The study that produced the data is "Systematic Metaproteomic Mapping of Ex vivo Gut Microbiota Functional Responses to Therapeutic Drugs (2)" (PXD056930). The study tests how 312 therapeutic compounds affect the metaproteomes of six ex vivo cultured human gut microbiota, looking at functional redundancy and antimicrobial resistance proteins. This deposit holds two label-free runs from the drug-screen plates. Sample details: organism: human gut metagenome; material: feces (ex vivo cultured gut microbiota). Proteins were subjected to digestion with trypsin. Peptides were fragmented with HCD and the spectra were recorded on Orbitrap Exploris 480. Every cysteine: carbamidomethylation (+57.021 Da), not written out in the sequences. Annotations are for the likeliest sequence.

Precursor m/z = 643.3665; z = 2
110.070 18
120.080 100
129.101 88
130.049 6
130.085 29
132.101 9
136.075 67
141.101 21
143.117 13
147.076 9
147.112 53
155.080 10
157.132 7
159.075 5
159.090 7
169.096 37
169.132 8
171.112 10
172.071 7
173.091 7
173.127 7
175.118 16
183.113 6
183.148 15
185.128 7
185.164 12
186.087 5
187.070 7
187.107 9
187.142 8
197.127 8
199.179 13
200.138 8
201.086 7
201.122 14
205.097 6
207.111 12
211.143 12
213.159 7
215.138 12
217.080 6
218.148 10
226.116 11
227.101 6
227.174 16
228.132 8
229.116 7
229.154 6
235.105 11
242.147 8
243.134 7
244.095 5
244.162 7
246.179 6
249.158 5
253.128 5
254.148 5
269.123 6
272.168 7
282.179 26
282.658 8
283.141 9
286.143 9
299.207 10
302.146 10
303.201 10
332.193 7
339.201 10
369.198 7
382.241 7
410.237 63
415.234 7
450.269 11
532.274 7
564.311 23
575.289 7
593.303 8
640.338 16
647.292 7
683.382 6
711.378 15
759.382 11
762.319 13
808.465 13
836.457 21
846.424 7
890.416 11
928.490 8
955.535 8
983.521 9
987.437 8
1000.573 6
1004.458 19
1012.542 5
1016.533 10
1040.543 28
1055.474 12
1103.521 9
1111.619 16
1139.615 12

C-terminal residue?
Lysine, symbol K.

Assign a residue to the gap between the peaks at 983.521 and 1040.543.
Peak-to-peak difference 57.022; matches glycine (G), residue mass 57.021.

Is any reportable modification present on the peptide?
Negative.

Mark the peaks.
147.112 (y1) | 246.179 (y2) | 303.201 (y3) | 450.269 (y4) | 1000.573 (y10) | 640.338 (b6) | 369.198 (b7^2) | 836.457 (b8) | 983.521 (b9) | 1040.543 (b10) | 1139.615 (b11) | 129.101 (y1-H2O) | 130.085 (y1-NH3) | 229.154 (y2-NH3) | 1111.619 (y11-H2O) | 269.123 (b2-NH3) | 808.465 (a8) | 955.535 (a9) | 254.148 (GPV internal) | 120.080 (immonium F)

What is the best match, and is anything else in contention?
REPSLGPVFGVK
P(correct): 99%

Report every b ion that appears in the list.
b6, b7, b8, b9, b10 and b11.

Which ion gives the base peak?
The ion at m/z 120.080 is immonium F, corresponding to the immonium ion of phenylalanine.

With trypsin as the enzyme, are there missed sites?
1 in total, after R1.

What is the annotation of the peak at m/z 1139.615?
The ion b11 gives the peak at m/z 1139.615; it corresponds to the first 11 residues (REPSLGPVFGV), charge 1+.